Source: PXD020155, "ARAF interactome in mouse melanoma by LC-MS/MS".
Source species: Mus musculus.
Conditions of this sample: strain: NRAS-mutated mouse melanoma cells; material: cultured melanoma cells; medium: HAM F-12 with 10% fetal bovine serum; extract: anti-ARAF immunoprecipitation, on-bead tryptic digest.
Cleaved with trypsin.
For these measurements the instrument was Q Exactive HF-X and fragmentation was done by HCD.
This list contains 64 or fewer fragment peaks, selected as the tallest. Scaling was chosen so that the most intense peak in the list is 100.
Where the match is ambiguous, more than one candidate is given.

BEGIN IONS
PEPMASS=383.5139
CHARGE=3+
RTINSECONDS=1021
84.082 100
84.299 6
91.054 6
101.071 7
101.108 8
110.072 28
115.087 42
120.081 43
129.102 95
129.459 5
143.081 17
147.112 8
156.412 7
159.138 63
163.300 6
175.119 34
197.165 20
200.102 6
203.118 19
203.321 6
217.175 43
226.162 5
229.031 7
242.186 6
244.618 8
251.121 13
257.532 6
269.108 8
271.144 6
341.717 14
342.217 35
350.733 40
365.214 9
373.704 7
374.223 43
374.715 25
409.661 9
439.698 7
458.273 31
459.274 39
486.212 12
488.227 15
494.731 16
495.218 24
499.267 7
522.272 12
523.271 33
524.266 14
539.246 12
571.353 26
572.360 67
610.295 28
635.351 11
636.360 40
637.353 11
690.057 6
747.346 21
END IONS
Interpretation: AAQMHSGYQR, confident, 99%
Modifications: none
Formula: C47H73N17O15S
Calculated mass: 1147.5193 Da
Share of listed intensity explained: 22%
Backbone bonds with an ion: 6 of 9
Explained peaks:
175.12 y1
523.27 y4
610.30 y5
747.35 y6
439.70 y7 2+
143.08 b2
271.14 b3
539.25 b5
494.73 y8-H2O 2+
495.22 y8-NH3 2+
115.09 a2
101.07 immonium Q
110.07 immonium H